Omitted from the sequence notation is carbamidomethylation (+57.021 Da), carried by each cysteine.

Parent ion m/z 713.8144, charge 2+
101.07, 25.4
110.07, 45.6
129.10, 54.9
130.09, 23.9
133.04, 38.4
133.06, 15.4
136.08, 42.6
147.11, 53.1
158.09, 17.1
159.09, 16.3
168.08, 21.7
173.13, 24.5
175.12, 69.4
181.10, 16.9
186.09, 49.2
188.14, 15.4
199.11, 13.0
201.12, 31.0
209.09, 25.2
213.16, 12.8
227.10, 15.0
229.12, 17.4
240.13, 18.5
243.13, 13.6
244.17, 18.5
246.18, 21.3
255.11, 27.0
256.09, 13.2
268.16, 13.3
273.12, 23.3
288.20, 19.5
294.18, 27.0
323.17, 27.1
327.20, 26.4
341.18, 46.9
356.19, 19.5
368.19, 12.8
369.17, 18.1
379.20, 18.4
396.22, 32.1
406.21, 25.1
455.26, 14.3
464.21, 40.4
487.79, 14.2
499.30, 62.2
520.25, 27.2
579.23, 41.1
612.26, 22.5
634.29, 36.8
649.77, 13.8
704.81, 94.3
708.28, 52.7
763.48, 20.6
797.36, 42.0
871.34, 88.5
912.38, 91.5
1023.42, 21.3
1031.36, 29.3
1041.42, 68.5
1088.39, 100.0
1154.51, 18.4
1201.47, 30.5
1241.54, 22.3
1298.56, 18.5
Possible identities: {"QGSLEDYNNCVK": "99%"}
Modified residues: only the fixed ones
Theoretical neutral mass: 1425.6194 Da
Precursor mass error: -3.6 ppm
Matched intensity: 49%
Bond coverage: 11 of 11
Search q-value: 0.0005
Peaks accounted for: 101.07 = a1+; 129.10 = y1-H2O+; 130.09 = y1-NH3+; 133.04 = immonium C(cam); 136.08 = immonium Y; 147.11 = y1+; 158.09 = a2+; 168.08 = b2-H2O+; 173.13 = int(SL-CO); 186.09 = b2+; 201.12 = int(SL); 243.13 = int(LE); 246.18 = y2+; 255.11 = b3-H2O+; 256.09 = b3-NH3+; 273.12 = b3+; 368.19 = b4-H2O+; 369.17 = b4-NH3+; 406.21 = y3+; 520.25 = y4+; 612.26 = b6-H2O+; 634.29 = y5+; 704.81 = precursor-H2O++; 797.36 = y6+; 912.38 = y7+; 1023.42 = y8-H2O+; 1041.42 = y8+; 1154.51 = y9+; 1241.54 = y10+; 1298.56 = y11+

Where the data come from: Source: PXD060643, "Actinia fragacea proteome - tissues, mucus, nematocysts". Taxonomy: Actinia fragacea. Recorded for this sample: extract: SDT buffer protein extract, trypsin digest. Enzymatic digestion was performed using trypsin. Which instrument? Q Exactive HF.